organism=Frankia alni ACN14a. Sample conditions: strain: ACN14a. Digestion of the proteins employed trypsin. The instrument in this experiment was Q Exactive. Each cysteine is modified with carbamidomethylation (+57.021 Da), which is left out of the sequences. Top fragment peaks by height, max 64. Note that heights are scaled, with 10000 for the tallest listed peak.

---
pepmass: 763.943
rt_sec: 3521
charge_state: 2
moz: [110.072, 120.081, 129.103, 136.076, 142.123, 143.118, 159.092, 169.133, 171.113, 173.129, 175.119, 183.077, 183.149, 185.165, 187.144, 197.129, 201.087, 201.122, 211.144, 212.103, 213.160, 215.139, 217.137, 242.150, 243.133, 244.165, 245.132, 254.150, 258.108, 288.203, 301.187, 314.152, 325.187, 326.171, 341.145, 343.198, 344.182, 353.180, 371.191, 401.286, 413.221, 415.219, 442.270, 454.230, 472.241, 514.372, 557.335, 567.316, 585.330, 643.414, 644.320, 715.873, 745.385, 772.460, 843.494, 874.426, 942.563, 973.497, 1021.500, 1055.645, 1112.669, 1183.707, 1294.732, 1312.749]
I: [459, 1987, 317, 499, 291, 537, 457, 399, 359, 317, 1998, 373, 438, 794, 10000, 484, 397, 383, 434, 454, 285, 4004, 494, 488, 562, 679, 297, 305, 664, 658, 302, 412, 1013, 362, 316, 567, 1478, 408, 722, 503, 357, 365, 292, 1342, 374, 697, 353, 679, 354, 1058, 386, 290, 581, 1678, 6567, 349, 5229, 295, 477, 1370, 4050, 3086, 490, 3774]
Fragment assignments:
ion	m/z
y1 +R	175.119
y2 +L	288.203
y3 +L	401.286
y4 +L	514.372
y5 +E	643.414
y6 +E	772.460
y7 +A	843.494
y8 +V	942.563
y9 +L	1055.645
y10 +G	1112.669
y11 +A	1183.707
y12 +E	1312.749
b2 +TI	215.139
b3 +E	344.182
b4 +A	415.219
b5 +G	472.241
b6 +L	585.330
y12-H2O	1294.732
b2-H2O	197.129
b3-H2O	326.171
b5-H2O	454.230
b6-H2O	567.316
a2	187.144
internal-GL-CO	143.118
internal-GL	171.113
internal-EA-H2O	183.077
internal-LV-CO	185.165
internal-EA	201.087
internal-LV	213.160
internal-AGL	242.150
internal-IE	243.133
internal-EAG	258.108
internal-IEAG	371.191
Suggested sequence: TIEAGLVAEELLLR
Match probability: 99%
Chemical formula: C68H119N17O22
Explained intensity: 79%
Bonds covered: 12 of 13
Source protein: Helicase (FRAAL0248, Q0RU19)
Species: Frankia alni
Neutral mass: 1525.871 Da
Residues whose order the peaks leave open: T1-I2